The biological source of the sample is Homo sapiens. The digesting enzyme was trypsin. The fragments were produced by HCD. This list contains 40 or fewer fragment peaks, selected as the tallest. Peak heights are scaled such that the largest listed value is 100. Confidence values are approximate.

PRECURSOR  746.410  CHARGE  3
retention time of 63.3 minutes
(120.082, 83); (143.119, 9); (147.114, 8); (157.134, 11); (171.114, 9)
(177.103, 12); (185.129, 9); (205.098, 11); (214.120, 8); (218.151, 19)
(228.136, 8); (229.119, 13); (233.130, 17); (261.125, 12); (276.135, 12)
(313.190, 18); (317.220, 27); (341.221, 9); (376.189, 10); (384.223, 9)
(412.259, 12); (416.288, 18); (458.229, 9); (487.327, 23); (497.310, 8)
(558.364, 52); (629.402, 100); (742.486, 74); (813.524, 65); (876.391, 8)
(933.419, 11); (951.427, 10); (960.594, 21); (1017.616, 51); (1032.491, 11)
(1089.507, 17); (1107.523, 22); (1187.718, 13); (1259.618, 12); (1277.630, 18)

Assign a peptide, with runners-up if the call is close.
- LDAGTFGTMGVGLGFAIAAAVVAK: 99%

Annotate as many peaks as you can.
imm(F) (120.082); internal-GL-CO (143.119); y1 (147.114); internal-AI-CO (157.134); internal-GL (171.114); internal-FG-CO (177.103); internal-AI (185.129); internal-FG (205.098); internal-GVG (214.120); y2 (218.151); internal-GLG (228.136); b2 (229.119); internal-GFA (276.135); internal-AAAV (313.190); y3 (317.220); internal-AAVV (341.221); y4 (416.288); b5 (458.229); y5 (487.327); y6 (558.364); y7 (629.402); y8 (742.486); y9 (813.524); b9-H2O (876.391); b10-H2O (933.419); b10 (951.427); y10 (960.594); y11 (1017.616); b11-H2O (1032.491); b12-H2O (1089.507); b12 (1107.523); y13 (1187.718); b14-H2O (1259.618); b14 (1277.630)

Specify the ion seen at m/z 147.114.
The signal at m/z 147.114 is annotated y1: the last residue (K), charge 1+.